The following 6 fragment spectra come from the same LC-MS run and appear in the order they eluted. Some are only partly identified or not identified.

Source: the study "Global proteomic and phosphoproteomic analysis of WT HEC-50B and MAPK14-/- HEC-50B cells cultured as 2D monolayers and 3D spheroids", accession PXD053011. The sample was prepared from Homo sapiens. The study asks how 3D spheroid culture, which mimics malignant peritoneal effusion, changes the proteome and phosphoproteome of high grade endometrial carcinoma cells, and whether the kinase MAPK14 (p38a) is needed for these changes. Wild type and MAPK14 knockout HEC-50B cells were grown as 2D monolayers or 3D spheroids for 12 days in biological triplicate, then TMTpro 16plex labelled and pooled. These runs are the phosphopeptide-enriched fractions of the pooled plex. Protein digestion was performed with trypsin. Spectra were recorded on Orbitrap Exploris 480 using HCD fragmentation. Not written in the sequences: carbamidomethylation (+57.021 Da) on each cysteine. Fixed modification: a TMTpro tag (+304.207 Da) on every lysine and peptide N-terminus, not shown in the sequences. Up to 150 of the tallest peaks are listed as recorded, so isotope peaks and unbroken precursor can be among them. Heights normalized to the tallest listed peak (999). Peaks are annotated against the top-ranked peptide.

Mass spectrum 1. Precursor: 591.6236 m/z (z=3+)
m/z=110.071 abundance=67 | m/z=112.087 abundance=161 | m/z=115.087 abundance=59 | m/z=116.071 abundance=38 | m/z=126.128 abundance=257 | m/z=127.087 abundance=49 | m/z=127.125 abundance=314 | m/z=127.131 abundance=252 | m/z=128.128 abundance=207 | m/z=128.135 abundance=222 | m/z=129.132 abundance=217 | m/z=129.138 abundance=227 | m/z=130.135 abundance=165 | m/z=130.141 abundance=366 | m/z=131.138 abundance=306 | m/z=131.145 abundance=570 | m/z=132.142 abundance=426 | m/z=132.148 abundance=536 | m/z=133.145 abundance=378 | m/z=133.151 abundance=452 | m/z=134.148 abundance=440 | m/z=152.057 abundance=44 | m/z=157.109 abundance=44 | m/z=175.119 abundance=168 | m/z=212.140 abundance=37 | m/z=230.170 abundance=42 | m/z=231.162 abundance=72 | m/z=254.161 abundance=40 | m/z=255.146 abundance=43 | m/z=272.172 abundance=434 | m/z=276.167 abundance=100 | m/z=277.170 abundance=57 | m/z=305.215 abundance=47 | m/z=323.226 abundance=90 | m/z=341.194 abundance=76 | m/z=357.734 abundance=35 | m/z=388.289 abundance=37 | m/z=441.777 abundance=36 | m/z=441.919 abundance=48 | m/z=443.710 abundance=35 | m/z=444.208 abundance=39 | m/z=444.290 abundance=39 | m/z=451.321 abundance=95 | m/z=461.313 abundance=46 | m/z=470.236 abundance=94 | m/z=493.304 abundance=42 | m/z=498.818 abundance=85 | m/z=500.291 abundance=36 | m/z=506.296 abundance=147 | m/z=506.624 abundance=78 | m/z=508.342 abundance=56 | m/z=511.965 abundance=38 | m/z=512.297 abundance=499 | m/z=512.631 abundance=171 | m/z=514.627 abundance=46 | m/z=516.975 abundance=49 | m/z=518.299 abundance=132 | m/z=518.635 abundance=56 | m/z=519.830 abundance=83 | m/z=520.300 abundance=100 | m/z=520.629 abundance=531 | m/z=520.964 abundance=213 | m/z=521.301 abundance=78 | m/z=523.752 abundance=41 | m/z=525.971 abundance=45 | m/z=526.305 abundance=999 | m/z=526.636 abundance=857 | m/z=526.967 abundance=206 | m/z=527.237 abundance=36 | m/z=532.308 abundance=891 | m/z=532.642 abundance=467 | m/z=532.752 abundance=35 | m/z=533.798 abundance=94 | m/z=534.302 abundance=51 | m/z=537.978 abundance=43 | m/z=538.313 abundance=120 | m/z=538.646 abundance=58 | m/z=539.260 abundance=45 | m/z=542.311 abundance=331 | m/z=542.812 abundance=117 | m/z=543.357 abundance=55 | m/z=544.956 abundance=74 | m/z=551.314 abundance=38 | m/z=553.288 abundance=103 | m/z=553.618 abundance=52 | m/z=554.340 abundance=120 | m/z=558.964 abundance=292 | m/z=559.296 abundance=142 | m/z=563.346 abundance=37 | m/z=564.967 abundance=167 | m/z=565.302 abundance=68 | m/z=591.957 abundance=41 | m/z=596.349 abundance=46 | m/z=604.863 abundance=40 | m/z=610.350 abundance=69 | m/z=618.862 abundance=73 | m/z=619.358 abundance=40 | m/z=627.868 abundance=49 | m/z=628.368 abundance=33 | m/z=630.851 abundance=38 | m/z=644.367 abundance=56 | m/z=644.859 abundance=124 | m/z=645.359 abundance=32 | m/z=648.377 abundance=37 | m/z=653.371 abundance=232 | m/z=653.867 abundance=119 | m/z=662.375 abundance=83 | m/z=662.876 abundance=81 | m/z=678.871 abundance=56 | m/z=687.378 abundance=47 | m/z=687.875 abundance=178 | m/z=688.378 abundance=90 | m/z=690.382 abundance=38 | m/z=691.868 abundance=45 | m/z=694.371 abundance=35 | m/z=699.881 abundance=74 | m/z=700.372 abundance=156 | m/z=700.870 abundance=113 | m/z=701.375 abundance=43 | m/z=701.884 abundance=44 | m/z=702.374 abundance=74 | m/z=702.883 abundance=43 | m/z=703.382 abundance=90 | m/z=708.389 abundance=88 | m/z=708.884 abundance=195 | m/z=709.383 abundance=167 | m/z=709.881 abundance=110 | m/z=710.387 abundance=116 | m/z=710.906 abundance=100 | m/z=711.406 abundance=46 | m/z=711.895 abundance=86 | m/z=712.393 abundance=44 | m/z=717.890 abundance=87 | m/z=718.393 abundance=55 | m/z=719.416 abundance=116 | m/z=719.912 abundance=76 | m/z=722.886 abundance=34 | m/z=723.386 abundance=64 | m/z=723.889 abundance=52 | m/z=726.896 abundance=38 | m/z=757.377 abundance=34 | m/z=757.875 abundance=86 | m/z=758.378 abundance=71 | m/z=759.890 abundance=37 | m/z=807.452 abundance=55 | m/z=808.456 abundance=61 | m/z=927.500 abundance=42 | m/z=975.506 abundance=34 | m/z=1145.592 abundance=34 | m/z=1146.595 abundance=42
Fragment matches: y1 at 175.119, y2 at 272.172, b1 at 461.313, b1 2+ at 231.162, b4 2+ at 357.734, b6 2+ at 441.777, b7 2+ at 519.830, y1-H2O at 157.109, y2-H2O at 254.161, y2-NH3 at 255.146, y3-H3PO4 at 341.194, y4-H3PO4 at 470.236, b2-NH3 at 543.357, b8-H3PO4 2+ at 554.340, b9-H3PO4 2+ at 618.862, prec-H3PO4 3+ at 558.964, immonium R-NH3 at 112.087, intact tag at 305.215, tag reporter at 126.128, tag reporter at 127.125, tag reporter at 127.131, tag reporter at 128.128, tag reporter at 128.135, tag reporter at 129.132, tag reporter at 129.138, tag reporter at 130.135, tag reporter at 130.141, tag reporter at 131.138, tag reporter at 131.145, tag reporter at 132.142, tag reporter at 132.148, tag reporter at 133.145, tag reporter at 133.151, tag reporter at 134.148, prec-H3PO4 3+ isotope at 559.296, b9-H3PO4 2+ isotope at 619.358
Putative peptide: RVPGPARS(+79.97)ES(+79.97)PR (prob. 95%)

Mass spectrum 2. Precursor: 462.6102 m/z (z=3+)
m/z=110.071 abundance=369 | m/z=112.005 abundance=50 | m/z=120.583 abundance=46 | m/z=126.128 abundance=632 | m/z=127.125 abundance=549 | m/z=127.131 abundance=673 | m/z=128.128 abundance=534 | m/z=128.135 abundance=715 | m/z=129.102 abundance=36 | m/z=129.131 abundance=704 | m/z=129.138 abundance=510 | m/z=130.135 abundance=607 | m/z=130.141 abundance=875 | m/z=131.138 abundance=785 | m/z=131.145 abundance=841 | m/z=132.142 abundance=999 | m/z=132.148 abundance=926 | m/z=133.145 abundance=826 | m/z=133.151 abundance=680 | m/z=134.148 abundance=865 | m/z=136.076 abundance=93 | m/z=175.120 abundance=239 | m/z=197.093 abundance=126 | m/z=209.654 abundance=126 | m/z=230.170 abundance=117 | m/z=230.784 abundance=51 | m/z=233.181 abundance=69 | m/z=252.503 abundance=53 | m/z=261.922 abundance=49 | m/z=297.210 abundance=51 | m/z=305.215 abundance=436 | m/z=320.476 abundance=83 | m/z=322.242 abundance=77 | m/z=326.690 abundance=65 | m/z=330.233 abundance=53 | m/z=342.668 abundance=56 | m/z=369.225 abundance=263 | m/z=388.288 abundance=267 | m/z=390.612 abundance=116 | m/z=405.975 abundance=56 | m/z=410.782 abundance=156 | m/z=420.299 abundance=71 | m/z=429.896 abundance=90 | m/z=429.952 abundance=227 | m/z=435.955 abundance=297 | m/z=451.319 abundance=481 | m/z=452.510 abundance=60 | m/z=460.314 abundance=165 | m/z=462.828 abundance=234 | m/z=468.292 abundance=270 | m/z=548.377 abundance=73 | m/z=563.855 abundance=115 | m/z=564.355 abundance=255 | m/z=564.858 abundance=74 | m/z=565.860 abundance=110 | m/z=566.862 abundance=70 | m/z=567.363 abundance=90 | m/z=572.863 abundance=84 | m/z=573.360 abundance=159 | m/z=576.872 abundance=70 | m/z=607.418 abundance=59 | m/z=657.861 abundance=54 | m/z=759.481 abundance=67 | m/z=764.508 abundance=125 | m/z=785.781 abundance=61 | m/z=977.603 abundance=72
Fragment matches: none made
Putative peptide: not identified

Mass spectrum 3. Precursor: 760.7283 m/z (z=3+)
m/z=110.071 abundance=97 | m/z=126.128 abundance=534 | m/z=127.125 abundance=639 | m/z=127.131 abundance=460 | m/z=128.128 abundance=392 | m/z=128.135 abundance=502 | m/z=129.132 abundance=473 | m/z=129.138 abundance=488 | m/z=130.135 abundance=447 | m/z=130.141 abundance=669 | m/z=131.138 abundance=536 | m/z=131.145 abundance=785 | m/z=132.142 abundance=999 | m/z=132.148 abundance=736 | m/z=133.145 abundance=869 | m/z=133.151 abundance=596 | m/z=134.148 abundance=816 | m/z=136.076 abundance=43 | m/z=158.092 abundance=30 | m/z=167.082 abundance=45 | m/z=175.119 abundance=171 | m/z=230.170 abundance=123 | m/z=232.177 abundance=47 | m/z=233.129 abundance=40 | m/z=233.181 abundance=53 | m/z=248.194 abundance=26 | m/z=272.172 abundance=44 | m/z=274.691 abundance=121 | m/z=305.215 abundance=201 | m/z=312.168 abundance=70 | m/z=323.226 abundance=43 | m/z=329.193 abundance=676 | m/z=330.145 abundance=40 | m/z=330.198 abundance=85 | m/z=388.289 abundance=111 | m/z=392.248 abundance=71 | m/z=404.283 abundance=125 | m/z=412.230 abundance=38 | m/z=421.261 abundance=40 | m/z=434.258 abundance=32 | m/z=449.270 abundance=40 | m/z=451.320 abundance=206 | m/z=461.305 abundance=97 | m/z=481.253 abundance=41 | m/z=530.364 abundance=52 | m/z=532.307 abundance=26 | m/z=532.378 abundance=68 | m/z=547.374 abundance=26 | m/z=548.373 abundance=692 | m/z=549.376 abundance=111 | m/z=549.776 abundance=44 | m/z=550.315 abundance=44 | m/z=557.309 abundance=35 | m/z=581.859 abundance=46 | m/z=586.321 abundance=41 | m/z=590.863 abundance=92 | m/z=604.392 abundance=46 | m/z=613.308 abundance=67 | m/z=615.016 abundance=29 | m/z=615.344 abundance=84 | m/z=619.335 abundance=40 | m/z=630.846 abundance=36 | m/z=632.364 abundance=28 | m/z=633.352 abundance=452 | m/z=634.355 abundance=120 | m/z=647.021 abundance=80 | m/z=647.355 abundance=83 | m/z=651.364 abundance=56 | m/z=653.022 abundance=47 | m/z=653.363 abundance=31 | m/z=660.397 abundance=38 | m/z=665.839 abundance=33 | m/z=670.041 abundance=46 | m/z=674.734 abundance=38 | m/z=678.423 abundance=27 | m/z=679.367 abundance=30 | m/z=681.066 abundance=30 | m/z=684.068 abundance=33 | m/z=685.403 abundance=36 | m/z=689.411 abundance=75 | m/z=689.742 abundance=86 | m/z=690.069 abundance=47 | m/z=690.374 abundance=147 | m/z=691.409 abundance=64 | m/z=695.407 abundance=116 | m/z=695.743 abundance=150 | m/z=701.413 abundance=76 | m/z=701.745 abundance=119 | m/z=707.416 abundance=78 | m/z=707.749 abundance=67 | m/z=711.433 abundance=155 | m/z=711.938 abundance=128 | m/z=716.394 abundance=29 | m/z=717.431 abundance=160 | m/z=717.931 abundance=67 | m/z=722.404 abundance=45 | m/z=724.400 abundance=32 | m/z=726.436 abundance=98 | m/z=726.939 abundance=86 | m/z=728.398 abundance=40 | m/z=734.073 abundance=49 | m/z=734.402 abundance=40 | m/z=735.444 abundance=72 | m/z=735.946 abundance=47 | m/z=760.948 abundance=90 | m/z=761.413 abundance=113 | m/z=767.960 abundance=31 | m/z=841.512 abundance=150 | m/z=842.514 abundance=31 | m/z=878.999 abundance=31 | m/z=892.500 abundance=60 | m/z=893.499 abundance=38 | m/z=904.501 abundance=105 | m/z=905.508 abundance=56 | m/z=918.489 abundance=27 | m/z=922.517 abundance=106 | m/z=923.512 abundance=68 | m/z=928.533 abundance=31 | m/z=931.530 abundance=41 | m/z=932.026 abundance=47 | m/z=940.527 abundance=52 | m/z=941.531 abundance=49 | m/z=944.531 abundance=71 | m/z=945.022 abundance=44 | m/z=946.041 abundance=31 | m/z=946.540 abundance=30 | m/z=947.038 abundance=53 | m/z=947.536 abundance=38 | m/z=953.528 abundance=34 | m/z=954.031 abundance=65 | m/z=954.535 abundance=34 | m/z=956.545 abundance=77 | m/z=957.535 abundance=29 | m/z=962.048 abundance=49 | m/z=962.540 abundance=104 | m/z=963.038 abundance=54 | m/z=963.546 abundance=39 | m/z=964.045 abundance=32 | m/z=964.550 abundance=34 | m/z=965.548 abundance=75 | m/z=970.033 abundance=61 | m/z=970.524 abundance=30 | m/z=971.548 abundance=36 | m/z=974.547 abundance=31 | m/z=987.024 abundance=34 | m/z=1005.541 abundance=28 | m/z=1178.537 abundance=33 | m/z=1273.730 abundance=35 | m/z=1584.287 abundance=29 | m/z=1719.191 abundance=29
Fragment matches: y1 at 175.119, y3 at 329.193, b1 at 392.248, b2 at 449.270, b3 at 550.315, b6 2+ at 630.846, b7 2+ at 679.367, y1-NH3 at 158.092, y3-NH3 at 312.168, y4-H3PO4 at 412.230, y6-H3PO4 at 613.308, y9-H3PO4 at 922.517, y11-H3PO4 2+ at 726.436, b3-H2O at 532.307, b4-H3PO4 at 633.352, b6-H3PO4 2+ at 581.859, intact tag at 305.215, tag reporter at 126.128, tag reporter at 127.125, tag reporter at 127.131, tag reporter at 128.128, tag reporter at 128.135, tag reporter at 129.132, tag reporter at 129.138, tag reporter at 130.135, tag reporter at 130.141, tag reporter at 131.138, tag reporter at 131.145, tag reporter at 132.142, tag reporter at 132.148, tag reporter at 133.145, tag reporter at 133.151, tag reporter at 134.148, y3 isotope at 330.198, b4-H3PO4 isotope at 634.355, y11-H3PO4 2+ isotope at 726.939
Putative peptide: SGTT(+79.97)PKPVINST(+79.97)PGR (prob. 75%); alternatively SGTT(+79.97)PKPVINS(+79.97)TPGR (prob. 5%)

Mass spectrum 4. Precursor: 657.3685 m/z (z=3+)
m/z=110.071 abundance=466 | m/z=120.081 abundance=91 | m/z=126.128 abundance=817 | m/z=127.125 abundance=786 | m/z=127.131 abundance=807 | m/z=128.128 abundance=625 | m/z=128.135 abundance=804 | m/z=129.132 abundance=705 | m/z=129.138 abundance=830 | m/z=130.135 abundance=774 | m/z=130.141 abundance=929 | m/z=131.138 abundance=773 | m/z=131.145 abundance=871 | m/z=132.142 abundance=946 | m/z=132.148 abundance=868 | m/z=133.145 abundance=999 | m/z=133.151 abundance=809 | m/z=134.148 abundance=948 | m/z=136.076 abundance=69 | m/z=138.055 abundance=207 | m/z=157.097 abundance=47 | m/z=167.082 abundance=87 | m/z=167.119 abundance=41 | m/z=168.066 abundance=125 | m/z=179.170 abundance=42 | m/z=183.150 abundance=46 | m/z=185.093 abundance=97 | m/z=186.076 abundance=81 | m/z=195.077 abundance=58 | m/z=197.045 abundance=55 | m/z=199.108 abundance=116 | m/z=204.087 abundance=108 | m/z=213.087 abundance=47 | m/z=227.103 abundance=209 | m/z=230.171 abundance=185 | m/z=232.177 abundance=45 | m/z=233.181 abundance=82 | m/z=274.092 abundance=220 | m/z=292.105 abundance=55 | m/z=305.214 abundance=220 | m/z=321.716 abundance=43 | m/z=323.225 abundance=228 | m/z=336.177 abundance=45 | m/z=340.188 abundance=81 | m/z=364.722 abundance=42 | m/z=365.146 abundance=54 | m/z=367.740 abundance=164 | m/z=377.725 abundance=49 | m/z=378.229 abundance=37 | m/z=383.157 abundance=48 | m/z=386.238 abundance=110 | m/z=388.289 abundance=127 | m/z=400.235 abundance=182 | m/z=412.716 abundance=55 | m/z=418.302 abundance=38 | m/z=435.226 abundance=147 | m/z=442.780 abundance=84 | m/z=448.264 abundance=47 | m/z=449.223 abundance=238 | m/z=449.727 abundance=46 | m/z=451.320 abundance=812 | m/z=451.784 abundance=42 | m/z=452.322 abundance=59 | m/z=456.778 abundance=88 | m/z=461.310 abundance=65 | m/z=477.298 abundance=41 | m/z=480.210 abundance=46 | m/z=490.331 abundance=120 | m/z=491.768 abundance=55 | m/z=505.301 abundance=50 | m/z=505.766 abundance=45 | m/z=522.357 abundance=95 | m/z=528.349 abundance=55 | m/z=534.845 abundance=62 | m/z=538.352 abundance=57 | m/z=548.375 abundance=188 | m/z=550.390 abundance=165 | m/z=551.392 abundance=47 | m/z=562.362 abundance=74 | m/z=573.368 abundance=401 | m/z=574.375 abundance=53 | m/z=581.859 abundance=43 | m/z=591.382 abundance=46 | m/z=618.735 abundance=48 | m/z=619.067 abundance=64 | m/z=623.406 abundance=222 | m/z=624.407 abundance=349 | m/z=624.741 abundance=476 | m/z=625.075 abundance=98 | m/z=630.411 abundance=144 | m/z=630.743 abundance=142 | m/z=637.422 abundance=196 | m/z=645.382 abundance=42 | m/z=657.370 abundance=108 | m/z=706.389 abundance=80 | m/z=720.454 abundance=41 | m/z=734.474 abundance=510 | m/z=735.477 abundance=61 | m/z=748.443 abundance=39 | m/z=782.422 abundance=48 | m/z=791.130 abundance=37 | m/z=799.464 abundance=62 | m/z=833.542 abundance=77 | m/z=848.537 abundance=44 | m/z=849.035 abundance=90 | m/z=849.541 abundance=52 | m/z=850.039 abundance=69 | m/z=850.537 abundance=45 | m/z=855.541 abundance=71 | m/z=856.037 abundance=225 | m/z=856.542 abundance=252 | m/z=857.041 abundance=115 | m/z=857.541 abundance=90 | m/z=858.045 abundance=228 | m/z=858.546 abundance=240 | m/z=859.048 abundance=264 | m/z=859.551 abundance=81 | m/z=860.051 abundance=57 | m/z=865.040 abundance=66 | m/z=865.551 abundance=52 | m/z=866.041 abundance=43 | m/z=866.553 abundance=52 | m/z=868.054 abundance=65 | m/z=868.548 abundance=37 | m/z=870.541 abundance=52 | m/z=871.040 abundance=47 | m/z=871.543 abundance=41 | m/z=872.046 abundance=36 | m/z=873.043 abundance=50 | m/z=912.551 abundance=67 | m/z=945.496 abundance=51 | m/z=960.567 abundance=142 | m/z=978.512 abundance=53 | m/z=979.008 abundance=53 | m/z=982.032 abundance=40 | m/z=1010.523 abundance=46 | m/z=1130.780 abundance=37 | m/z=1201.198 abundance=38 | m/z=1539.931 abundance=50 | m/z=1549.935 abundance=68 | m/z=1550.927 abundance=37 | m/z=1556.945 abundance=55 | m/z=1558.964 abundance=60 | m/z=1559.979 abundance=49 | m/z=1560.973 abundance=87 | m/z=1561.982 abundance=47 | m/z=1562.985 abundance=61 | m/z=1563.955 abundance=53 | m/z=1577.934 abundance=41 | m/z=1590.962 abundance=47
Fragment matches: none made
Putative peptide: unassigned

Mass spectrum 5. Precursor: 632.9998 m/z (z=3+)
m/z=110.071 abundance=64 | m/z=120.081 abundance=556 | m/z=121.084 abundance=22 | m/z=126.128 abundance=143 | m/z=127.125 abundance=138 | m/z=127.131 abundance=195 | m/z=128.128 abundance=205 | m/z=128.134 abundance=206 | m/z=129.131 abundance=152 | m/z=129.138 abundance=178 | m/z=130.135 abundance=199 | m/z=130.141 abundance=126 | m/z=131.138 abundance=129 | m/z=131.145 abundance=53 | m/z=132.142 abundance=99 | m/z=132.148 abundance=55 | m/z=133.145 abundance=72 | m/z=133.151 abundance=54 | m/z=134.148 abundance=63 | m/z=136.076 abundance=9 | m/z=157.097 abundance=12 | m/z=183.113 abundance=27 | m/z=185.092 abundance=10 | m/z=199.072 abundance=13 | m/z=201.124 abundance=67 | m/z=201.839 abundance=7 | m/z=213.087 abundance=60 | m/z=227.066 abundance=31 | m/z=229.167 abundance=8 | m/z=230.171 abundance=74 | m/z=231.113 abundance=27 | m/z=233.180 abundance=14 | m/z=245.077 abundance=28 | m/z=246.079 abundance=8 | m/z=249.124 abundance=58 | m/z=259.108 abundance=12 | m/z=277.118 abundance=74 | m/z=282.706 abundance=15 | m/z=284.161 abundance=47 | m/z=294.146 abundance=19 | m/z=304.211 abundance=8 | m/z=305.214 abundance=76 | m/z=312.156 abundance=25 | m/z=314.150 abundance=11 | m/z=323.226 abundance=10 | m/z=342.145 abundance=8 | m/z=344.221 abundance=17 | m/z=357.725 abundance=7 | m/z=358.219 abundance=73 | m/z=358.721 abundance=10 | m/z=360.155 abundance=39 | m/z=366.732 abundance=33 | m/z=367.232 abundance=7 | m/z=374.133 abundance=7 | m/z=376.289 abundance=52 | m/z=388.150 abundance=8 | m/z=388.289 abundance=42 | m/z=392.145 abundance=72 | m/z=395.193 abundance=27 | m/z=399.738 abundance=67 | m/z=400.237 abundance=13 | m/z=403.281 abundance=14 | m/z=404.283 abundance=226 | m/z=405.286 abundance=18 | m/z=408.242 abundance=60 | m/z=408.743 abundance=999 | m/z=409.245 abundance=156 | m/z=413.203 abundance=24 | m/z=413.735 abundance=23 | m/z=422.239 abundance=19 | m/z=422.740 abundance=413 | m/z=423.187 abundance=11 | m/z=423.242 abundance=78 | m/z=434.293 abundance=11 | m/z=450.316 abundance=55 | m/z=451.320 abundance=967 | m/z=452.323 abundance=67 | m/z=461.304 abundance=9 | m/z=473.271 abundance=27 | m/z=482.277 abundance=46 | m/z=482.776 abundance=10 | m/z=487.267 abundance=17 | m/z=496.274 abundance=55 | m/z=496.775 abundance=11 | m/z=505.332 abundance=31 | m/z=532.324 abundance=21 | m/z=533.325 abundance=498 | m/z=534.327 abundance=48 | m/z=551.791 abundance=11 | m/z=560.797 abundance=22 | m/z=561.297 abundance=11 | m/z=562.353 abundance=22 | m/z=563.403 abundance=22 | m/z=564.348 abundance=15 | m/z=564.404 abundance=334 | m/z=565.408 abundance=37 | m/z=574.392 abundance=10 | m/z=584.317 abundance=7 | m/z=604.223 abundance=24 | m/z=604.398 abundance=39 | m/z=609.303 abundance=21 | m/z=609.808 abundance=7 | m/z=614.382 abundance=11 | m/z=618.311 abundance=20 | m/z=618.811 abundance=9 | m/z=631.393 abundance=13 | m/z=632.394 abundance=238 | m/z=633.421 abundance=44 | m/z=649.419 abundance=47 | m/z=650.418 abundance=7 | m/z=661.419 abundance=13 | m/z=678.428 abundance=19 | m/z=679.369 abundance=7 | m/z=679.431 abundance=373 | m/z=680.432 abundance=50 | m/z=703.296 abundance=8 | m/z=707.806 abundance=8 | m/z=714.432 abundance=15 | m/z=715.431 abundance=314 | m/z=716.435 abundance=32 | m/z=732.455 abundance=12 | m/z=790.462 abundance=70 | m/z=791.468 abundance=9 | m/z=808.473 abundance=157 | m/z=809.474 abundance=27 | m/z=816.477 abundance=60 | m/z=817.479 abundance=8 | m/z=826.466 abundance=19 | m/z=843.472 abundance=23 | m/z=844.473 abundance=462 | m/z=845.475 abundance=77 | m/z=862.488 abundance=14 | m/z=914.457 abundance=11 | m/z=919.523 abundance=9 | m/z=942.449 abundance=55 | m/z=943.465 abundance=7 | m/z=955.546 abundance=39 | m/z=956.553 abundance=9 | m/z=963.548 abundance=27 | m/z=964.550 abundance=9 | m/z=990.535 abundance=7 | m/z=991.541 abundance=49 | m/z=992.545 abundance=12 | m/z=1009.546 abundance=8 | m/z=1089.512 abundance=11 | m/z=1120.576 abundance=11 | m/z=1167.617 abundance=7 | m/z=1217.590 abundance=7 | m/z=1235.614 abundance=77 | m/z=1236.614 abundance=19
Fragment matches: y1 at 451.320, y2 at 564.404, y2 2+ at 282.706, y3 at 679.431, y4 at 808.473, y5 at 955.546, b1 at 404.283, b2 at 533.325, b5 at 942.449, b6 at 1089.512, y1-NH3 at 434.293, y3-H2O at 661.419, y4-H2O at 790.462, y7-H3PO4 at 1167.617, y7-H3PO4 2+ at 584.317, b3-H2O at 614.382, b4-H3PO4 at 715.431, b5-H3PO4 at 844.473, b6-H3PO4 at 991.541, b7-H3PO4 at 1120.576, b8-H3PO4 at 1235.614, a1 at 376.289, a2 at 505.332, a3 at 604.398, a5 at 914.457, internal ED-H2O at 227.066, internal ED at 245.077, internal EF-CO at 249.124, internal EF-H2O at 259.108, internal EF at 277.118, internal FED-H2O at 374.133, internal FED at 392.145, immonium F at 120.081, intact tag at 305.214, tag reporter at 126.128, tag reporter at 127.125, tag reporter at 127.131, tag reporter at 128.128, tag reporter at 128.134, tag reporter at 129.131, tag reporter at 129.138, tag reporter at 130.135, tag reporter at 130.141, tag reporter at 131.138, tag reporter at 131.145, tag reporter at 132.142, tag reporter at 132.148, tag reporter at 133.145, tag reporter at 133.151, tag reporter at 134.148, immonium F isotope at 121.084, internal ED isotope at 246.079, b1 isotope at 405.286, y1 isotope at 452.323, b2 isotope at 534.327, y2 isotope at 565.408, y3 isotope at 680.432, b4-H3PO4 isotope at 716.435, y4-H2O isotope at 791.468, y4 isotope at 809.474, b5-H3PO4 isotope at 845.475, y5 isotope at 956.553, b6-H3PO4 isotope at 992.545, b8-H3PO4 isotope at 1236.614
Putative peptide: VEVT(+79.97)EFEDIK (prob. 99%)

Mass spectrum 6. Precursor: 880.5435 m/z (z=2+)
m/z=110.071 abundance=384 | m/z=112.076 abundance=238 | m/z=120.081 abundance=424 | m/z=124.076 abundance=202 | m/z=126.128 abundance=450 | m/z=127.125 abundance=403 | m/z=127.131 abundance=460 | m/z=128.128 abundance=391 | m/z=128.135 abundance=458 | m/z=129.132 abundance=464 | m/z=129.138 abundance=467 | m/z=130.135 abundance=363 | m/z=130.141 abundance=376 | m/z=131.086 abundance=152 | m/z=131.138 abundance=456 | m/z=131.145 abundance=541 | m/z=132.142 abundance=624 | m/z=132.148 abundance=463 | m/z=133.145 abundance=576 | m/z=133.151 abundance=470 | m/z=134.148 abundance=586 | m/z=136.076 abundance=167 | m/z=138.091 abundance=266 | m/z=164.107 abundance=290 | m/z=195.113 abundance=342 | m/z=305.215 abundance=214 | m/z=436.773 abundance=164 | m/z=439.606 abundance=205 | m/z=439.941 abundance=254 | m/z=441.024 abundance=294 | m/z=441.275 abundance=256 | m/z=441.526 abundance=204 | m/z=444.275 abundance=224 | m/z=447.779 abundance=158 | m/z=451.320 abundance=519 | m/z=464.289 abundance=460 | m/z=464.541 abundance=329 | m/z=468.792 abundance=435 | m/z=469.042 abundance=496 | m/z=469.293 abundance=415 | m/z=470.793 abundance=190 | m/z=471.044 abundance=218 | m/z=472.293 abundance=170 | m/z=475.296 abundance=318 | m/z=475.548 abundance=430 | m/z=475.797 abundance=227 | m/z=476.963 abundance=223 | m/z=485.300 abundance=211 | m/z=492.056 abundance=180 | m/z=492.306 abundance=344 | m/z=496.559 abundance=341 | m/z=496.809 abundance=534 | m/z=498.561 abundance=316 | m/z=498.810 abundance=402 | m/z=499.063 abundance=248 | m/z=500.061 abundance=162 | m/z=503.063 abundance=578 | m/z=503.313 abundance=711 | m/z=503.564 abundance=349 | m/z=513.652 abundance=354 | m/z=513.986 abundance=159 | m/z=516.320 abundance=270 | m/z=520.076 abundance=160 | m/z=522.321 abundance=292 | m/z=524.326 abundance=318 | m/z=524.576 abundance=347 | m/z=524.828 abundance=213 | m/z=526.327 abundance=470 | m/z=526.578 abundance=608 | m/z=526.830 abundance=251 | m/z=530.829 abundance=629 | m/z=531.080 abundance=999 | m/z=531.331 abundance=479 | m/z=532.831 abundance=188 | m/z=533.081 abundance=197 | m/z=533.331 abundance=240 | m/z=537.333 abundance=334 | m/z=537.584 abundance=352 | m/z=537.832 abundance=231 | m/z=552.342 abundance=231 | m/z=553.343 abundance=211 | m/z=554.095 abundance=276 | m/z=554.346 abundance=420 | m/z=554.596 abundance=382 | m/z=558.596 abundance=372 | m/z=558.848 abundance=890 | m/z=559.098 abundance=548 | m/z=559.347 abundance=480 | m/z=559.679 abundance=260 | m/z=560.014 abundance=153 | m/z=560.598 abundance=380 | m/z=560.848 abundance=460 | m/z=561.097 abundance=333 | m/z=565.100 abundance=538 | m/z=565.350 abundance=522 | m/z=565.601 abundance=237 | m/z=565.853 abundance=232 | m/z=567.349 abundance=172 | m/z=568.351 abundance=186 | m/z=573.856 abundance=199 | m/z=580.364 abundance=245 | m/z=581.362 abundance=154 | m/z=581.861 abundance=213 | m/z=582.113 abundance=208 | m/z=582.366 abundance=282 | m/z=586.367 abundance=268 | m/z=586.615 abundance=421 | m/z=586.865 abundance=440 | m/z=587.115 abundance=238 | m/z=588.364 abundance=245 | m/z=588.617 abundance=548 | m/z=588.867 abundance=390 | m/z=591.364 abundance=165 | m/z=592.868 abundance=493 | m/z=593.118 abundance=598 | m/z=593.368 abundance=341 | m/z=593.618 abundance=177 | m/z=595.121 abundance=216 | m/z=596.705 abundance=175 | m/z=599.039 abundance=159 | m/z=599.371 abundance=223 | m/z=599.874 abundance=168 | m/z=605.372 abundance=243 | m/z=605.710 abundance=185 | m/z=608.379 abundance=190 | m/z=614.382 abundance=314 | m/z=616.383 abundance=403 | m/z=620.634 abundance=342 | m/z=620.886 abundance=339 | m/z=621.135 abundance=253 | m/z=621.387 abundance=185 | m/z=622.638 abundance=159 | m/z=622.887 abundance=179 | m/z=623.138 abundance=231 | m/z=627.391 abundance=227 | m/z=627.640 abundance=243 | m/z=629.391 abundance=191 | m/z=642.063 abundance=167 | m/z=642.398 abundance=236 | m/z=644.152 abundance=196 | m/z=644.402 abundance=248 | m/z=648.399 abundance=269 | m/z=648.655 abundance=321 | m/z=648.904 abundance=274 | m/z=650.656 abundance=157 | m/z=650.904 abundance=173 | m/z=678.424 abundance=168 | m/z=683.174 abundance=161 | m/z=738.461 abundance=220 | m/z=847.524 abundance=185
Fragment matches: none made
Putative peptide: no confident match